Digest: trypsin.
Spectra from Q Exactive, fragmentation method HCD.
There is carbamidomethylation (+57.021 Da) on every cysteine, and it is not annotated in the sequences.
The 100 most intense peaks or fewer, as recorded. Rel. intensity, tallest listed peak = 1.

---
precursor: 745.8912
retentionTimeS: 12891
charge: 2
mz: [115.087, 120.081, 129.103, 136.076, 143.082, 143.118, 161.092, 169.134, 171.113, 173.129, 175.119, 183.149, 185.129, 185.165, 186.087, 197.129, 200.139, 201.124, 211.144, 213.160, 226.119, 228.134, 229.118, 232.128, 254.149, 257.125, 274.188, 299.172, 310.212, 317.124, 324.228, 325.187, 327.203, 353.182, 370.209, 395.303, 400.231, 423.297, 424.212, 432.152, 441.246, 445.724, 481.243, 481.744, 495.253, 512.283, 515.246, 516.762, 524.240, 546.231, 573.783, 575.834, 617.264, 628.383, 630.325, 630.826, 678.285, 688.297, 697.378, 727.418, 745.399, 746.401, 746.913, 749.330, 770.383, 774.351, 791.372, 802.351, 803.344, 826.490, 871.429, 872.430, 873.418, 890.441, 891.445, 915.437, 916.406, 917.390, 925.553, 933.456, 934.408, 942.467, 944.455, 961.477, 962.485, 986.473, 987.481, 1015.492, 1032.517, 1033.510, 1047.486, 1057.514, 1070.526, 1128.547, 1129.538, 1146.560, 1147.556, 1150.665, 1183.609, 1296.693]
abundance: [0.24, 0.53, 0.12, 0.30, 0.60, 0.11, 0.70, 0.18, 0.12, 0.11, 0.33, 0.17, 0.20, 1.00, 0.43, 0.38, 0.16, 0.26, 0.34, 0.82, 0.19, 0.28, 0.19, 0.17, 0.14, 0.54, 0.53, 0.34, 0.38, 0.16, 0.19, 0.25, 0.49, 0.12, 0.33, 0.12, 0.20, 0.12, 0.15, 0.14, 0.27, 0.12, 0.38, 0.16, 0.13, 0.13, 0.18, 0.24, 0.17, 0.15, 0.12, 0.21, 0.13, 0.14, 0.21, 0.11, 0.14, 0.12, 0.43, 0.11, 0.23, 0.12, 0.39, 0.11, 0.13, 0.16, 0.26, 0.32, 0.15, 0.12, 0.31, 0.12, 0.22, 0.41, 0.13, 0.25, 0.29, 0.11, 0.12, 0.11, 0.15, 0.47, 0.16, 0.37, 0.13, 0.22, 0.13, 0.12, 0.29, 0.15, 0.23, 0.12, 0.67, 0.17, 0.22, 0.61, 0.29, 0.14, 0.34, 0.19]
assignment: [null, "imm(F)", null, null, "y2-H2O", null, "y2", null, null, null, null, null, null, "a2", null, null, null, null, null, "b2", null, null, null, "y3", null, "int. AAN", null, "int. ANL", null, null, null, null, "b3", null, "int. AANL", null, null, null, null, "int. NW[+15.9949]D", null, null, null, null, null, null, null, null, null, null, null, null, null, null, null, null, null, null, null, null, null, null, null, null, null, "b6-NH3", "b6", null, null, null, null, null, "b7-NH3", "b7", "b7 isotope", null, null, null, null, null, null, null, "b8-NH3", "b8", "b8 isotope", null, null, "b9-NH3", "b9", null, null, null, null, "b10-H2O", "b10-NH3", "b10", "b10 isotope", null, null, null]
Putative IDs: {"LVNW[+15.9949]DFVAANLAAA": "likely, 70%"}
Observed mass: 1489.768 Da